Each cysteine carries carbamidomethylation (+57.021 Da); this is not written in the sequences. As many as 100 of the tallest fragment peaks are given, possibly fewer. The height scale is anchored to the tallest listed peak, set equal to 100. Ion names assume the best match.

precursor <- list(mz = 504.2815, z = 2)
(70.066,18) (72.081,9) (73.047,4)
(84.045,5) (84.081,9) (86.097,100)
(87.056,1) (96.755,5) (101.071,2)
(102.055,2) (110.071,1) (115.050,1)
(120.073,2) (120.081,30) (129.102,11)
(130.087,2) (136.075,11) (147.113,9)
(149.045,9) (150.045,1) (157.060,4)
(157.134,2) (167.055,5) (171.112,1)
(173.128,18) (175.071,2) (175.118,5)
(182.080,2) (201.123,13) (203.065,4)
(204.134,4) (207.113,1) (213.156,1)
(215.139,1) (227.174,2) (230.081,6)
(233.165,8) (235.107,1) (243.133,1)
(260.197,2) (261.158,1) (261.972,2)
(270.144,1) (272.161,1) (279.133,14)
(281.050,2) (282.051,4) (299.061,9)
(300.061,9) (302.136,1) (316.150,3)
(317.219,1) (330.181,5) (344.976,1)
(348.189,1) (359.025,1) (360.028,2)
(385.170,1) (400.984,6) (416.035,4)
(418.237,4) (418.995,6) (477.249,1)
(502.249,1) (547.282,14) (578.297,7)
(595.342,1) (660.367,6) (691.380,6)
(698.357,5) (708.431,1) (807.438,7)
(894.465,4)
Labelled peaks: 86.097: immonium L/I, 120.081: immonium F, 173.128: a2, 547.282: y5, 201.123: b2, 233.165: int FL-CO, 807.438: y7, 660.367: y6, 84.045: immonium E-H2O, 330.181: b3-H2O, 175.118: y1, 894.465: y8, 418.237: y4, 102.055: immonium E, 215.139: int LE-CO, 235.107: int SF, 261.158: int FL, 207.113: int SF-CO, 348.189: b3, 302.136: int ETA, 243.133: int LE
Sequence: ISFLETAAR (confidence 0.98)
Modifications: none; Elemental formula: C45H74N12O14; Theoretical neutral mass: 1006.5447 Da; Precursor mass error: +3.7 ppm; Matched intensity: 51%; Protein match: Myosin motor domain-containing protein (TRIADDRAFT_49825, B3RJX2)

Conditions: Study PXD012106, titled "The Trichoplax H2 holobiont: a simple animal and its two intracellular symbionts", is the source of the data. Sample origin: Trichoplax sp. H2. Experimental condition: material: whole animals. Enzyme used for proteolysis: trypsin. Fragmentation by HCD; spectra measured on Q Exactive.